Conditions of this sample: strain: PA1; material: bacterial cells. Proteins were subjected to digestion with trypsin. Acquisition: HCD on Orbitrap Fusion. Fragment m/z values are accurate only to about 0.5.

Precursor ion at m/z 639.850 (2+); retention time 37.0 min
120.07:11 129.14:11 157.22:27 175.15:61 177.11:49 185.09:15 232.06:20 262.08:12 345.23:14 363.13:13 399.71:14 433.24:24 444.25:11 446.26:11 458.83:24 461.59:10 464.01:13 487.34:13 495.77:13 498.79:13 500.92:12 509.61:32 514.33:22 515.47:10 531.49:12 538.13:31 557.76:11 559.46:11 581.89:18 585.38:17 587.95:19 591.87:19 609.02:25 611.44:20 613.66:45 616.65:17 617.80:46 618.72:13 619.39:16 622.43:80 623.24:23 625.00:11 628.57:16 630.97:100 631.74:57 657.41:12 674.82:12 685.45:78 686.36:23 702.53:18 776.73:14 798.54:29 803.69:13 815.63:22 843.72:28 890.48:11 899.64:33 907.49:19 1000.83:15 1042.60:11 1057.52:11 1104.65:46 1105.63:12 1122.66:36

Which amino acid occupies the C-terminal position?
Arginine, symbol R.

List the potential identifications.
- GFGTTLGNSLRR (0.99)

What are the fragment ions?
y1+ +R at 175.15, y3+ +LR at 444.25, y4+ +S at 531.49, y6+ +GN at 702.53, y7+ +L at 815.63, y8++ +T at 458.83, y9++ +T at 509.61, y10++ +G at 538.13, y11++ +F at 611.44, b3+ +GFG at 262.08, b4+ +T at 363.13, b5+ +T at 464.01, b11+ at 1104.65, y1-H2O+ at 157.22, y4-NH3+ at 514.33, y7-NH3+ at 798.54, b4-H2O+ at 345.23, b5-H2O+ at 446.26, b6-H2O+ at 559.46, a2+ at 177.11, precursor-H2O++ at 630.97, imm F at 120.07, y4-NH3+ M+1 at 515.47, b11+ M+1 at 1105.63